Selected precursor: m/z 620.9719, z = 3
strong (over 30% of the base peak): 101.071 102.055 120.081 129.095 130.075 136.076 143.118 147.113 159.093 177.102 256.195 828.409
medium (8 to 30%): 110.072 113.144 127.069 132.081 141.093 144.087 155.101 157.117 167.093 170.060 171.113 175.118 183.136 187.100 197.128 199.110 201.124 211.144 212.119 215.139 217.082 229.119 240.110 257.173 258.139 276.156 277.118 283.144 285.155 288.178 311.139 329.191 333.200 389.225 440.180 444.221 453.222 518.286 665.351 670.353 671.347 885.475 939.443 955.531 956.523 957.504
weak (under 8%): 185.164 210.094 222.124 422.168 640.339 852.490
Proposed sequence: [+57.0215]-FKVESEQQYFEIEK
P(correct): 0.30
Measured neutral mass: 1859.894 Da
Assigned peaks:
y1 147.113
y2 276.156
y4 518.286
y5 665.351
y6 828.409
b7(2+) 453.222
y7-17 939.443
b7-18(2+) 444.221
a1 177.102
int YFE-18 422.168
int YFE 440.180
imm Q 101.071
imm E 102.055
imm F 120.081
imm Y 136.076

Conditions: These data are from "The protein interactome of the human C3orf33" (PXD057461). The sample was prepared from Homo sapiens. Experimental condition: strain: U2OS; material: cells; genotype: stable expression of 3xFlag-tagged C3orf33; treatment: anti-Flag affinity purification; medium: DMEM high glucose with 10% FBS; extract: anti-Flag bead eluate (3xFlag peptide competition). Protein digestion was performed with trypsin. The measurements were made on Q Exactive.